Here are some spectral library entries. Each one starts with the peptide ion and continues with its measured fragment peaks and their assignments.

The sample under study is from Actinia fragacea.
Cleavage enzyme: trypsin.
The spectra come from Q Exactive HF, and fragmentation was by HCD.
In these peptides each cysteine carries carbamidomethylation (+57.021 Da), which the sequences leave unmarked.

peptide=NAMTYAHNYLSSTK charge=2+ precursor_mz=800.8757
(101.07, 146)
(102.06, 129)
(104.05, 538) = M immonium
(105.07, 200)
(110.07, 327) = H immonium
(120.08, 170)
(129.10, 678) = y1-18
(130.09, 231) = y1-17
(133.04, 197)
(136.08, 536) = Y immonium
(141.07, 235)
(147.11, 619) = y1
(158.09, 720) = a2
(159.09, 133)
(175.12, 140)
(185.13, 160)
(186.09, 999) = b2
(201.12, 178) = int. LS
(210.22, 605)
(216.10, 127)
(227.10, 127)
(229.12, 156)
(233.10, 157) = int. MT
(244.17, 469)
(248.07, 142)
(248.16, 285) = y2
(258.11, 431)
(278.11, 171) = int. NY
(287.14, 193)
(303.79, 214)
(304.13, 143) = int. AMT
(317.13, 625) = b3
(335.19, 187) = y3
(400.17, 340) = b4-18
(418.18, 166) = b4
(422.22, 296) = y4
(486.21, 155)
(539.33, 344)
(541.26, 126)
(642.81, 236) = y11^2
(652.37, 207)
(687.33, 268)
(698.37, 128) = y6
(704.86, 149)
(708.33, 228) = y12^2
(708.83, 289) = y12^2 iso1
(733.37, 198)
(744.35, 149)
(748.84, 129)
(749.34, 143)
(784.42, 142)
(792.37, 189)
(812.41, 486) = y7
(868.47, 211)
(949.47, 645) = y8
(1020.51, 644) = y9
(1057.52, 660)
(1077.99, 153)
(1156.58, 135)
(1183.57, 383) = y10
(1213.61, 217)
(1284.62, 526) = y11
(1390.16, 129)
(1415.65, 170) = y12
Assignment confidence: 99%

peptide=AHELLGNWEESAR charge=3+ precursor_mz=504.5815
(102.06, 137) = E immonium
(110.07, 102) = H immonium
(120.08, 35)
(129.10, 49)
(130.07, 659)
(132.08, 69)
(136.08, 261)
(157.13, 196)
(158.09, 84) = y1-17
(159.09, 999) = W immonium
(166.06, 51)
(170.06, 126)
(175.12, 222) = y1
(181.11, 67) = a2
(185.13, 235)
(187.09, 44)
(192.08, 77)
(199.18, 114) = int. LL-28
(209.10, 303) = b2
(214.09, 34)
(215.14, 41) = int. EL-28
(227.18, 53) = int. LL
(229.13, 58) = y2-17
(243.13, 39) = int. EL
(246.16, 76) = y2
(258.15, 32)
(267.11, 38) = int. HE
(273.13, 35)
(276.16, 35)
(284.10, 71)
(298.21, 139)
(299.10, 36)
(316.16, 43) = y3-17
(317.19, 43)
(333.19, 361) = y3
(338.15, 402) = b3
(341.13, 68)
(380.67, 91) = y6-17^2
(398.72, 36)
(408.19, 38)
(423.24, 46) = a4
(444.22, 147) = y4-18
(445.25, 41)
(451.23, 313) = b4
(462.23, 860) = y4
(475.23, 41)
(536.32, 56) = a5
(542.29, 179)
(564.31, 178) = b5
(573.26, 184) = y5-18
(581.30, 34)
(589.25, 54)
(591.27, 582) = y5
(599.31, 411)
(621.34, 117) = b6
(661.37, 44)
(690.36, 42)
(707.38, 38) = a7
(712.40, 174)
(735.38, 210) = b7
(777.35, 131) = y6
(825.48, 133)
(904.42, 41)
(921.45, 48) = b8
Assignment confidence: 99%

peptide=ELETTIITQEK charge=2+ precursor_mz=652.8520
(102.06, 394) = a1
(120.08, 39)
(129.10, 102) = y1-18
(130.09, 55) = y1-17
(133.04, 38)
(146.06, 65)
(147.11, 131) = y1
(157.10, 33)
(174.06, 130)
(185.09, 147) = int. TT-18
(187.14, 37)
(197.13, 364)
(201.12, 43)
(203.10, 56) = int. TT
(211.11, 38)
(213.09, 103) = int. ET-18
(215.14, 999) = a2
(225.12, 287) = b2-18
(230.11, 50) = int. TQ
(231.10, 81) = int. ET
(243.13, 342) = b2
(258.11, 33) = int. QE
(258.15, 78) = y2-18
(276.16, 108) = y2
(296.12, 42)
(298.18, 46)
(303.10, 211)
(314.13, 59)
(326.17, 87)
(354.17, 127) = b3-18
(359.16, 57) = int. TQE
(363.10, 38)
(372.18, 69) = b3
(386.20, 87) = y3-18
(387.19, 97) = y3-17
(399.22, 35)
(402.17, 93)
(404.21, 116) = y3
(409.21, 38)
(427.22, 93)
(437.20, 62)
(445.23, 40) = int. LETT
(455.21, 69) = b4-18
(461.27, 49)
(494.23, 37)
(505.26, 602) = y4
(520.24, 226)
(529.24, 38)
(538.25, 201)
(556.26, 59) = b5-18
(618.35, 621) = y5
(677.35, 39)
(713.42, 47) = y6-18
(731.43, 355) = y6
(777.43, 48)
(791.39, 145)
(797.42, 45)
(832.48, 312) = y7
(878.47, 62)
(904.47, 170)
(933.52, 390) = y8
(1003.54, 60)
(1044.56, 61) = y9-18
(1062.57, 294) = y9
Assignment confidence: 99%